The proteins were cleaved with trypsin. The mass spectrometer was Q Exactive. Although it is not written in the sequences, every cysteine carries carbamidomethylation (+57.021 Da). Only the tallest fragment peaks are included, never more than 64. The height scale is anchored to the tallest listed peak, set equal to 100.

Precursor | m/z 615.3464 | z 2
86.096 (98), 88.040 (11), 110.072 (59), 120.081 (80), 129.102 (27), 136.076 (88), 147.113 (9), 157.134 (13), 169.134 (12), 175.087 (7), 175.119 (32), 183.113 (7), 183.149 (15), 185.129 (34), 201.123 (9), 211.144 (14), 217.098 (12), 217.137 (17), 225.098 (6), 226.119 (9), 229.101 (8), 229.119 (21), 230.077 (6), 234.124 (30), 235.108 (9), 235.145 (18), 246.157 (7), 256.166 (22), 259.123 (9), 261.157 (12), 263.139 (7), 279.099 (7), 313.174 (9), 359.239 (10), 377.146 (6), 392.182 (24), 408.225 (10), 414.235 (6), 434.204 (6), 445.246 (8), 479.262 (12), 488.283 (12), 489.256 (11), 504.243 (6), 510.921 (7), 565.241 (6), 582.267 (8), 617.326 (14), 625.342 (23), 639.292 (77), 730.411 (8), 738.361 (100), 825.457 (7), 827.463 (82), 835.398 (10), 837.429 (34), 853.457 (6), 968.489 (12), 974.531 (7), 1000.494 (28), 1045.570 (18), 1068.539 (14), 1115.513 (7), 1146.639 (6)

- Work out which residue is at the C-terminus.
  Arginine (R).

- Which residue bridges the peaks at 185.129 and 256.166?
  The separation is 71.037, consistent with alanine (A) at residue mass 71.037.

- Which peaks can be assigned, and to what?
  86.10	immonium L/I
120.08	immonium F
157.13	a2
175.12	y1
185.13	b2
246.16	y2
256.17	b3
414.24	y7++
504.24	y4
617.33	y5
730.41	y6
827.46	y7
974.53	y8
1045.57	y9

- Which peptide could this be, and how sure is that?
  LAAFPLIEEAR
Match confidence: high, 99%
Likely co-fragmented peptide: LDYVVGMFER, 2+, precursor 614.81. Ions: b2 229.12, b3 392.18, y4 582.27, y5 639.29, y6 738.36, y7 837.43, y8 1000.49